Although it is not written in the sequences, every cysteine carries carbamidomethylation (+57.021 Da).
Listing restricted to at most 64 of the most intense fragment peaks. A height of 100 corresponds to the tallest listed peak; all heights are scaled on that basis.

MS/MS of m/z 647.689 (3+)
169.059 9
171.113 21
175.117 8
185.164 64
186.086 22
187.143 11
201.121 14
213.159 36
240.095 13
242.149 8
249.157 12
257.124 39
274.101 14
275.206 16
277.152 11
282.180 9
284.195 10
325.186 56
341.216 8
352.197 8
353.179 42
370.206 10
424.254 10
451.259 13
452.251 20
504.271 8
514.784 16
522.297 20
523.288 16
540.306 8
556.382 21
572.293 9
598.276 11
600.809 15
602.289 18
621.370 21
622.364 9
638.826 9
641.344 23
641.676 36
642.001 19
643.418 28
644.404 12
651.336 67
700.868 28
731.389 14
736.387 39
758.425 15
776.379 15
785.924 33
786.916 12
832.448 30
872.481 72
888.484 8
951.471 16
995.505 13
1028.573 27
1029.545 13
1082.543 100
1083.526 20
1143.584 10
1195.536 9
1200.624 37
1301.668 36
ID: unassigned
Precursor neutral mass: 1940.045 Da

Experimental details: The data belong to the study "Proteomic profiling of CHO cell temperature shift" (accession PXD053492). Material from Cricetulus griseus was analysed. Sample conditions: strain: CHO-K1 (monoclonal antibody producing); material: cells; medium: SFM-II; treatment: temperature shift to 31 °C. Digestion: trypsin. MS2 spectra: HCD, acquired on Orbitrap Eclipse.